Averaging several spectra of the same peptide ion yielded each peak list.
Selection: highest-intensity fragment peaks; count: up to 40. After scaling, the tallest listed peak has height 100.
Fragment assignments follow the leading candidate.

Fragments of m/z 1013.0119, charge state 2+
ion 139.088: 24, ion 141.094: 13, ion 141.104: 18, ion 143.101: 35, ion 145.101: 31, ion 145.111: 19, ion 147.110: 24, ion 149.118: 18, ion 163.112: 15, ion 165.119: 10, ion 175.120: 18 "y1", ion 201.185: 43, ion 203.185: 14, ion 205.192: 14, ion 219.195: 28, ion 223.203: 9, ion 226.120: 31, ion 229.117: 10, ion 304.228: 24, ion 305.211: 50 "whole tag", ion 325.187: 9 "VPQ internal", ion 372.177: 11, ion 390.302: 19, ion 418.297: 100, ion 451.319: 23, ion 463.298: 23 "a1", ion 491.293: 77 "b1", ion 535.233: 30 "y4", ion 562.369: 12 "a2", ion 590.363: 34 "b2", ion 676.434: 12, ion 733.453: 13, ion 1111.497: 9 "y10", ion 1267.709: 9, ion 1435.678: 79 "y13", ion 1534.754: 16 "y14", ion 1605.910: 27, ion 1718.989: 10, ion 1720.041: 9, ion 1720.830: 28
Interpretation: [+304.2054]-WVPQVFVASGDC[+57.0215]AER
Reliability: good, 90%
Competing matches: none
Chemical formula: C83[13C]7H137N24[15N]O26S; Calculated monoisotopic mass: 2024.0093 Da; Share of listed intensity explained: 36%; Bonds covered: 5 of 14; Organism: Escherichia coli; Residues whose order the peaks leave open: P3-V5, F6-D11, C12-E14

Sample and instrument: Source species: Escherichia coli. Precursors were fragmented using HCD.